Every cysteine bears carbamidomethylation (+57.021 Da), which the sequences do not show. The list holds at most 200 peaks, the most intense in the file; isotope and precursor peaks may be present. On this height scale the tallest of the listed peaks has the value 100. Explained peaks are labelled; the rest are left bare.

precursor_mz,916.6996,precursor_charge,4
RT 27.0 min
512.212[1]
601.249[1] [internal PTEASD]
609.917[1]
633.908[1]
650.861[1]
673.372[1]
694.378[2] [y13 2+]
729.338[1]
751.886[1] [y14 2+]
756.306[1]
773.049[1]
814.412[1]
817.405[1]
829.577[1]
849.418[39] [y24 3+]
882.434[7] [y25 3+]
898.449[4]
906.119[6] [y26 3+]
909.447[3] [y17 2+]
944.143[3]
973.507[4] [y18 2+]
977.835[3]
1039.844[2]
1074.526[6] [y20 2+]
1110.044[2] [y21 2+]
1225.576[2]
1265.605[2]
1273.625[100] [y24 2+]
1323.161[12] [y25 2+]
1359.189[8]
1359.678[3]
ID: GSGASSTGETLAVPTEASDKSVEDATPSAEATSRLQR
Probability: 90%
Modifications: none
Molecular formula: C148H247N45O63
Mass error: +5.1 ppm
Backbone bonds with an ion: 9 of 36
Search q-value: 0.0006
Neutral mass: 3662.769 Da
Order taken from the database: G1-L11, P14-E16, S18-D19, S21-E23, A25-R37

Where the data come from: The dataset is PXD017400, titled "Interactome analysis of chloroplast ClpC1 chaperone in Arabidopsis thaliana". The specimen is from Arabidopsis thaliana. Sample conditions: material: rosette leaf, StrepTactin affinity eluate. Digestion of the proteins employed trypsin. For these measurements the instrument was Q Exactive.